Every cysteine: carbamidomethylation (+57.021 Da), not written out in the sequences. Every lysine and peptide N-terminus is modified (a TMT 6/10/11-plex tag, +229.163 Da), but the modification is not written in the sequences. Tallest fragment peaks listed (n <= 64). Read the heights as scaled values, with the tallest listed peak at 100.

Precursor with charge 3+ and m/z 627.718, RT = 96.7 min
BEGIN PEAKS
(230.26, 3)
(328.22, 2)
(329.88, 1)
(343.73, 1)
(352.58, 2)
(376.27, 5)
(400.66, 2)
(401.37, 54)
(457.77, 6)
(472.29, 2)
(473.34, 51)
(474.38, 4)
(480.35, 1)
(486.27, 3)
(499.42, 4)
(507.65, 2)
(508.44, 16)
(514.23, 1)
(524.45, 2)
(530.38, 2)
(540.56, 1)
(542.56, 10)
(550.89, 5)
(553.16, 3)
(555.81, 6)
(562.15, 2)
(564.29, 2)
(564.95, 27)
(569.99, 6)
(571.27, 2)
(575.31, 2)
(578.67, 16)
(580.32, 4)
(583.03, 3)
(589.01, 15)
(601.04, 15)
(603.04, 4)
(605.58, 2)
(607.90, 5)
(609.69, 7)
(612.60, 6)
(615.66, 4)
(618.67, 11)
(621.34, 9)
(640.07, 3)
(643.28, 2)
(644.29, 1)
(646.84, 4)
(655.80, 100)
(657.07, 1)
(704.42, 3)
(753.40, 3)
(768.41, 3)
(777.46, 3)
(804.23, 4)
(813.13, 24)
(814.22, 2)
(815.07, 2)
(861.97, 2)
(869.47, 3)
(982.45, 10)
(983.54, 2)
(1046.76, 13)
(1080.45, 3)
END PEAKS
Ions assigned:
- 376.27: y1+
- 401.37: b3++
- 457.77: b4++
- 473.34: y2+
- 474.38: y2+ iso1
- 508.44: b5++
- 542.56: y3-H3PO4+
- 564.95: b6++
- 621.34: b7++
- 655.80: b8-H3PO4++
- 704.42: b9-H3PO4++
- 869.47: y6-H3PO4+
Match: KVDLTLLS[+79.9663]PK (0.99)
Mods: phosphorylation on S8 | Chemical formula: C75[13C]12H153N15[15N]3O24P | Theoretical neutral mass: 1880.1356 Da | Explained intensity: 55% | Cleavages seen: 7 of 9 | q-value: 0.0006 | Protein's organism: Homo sapiens | Neutral mass: 1880.132 Da

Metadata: Species sampled: Homo sapiens. Sample details: strain: HEK293T; material: cells; extract: phosphopeptide enrichment (Fe-NTA); fraction: 1. The digest was prepared with trypsin. The mass spectrometer used was Orbitrap Fusion Lumos, with CID as the fragmentation method. Fragment tolerance: 0.5 m/z.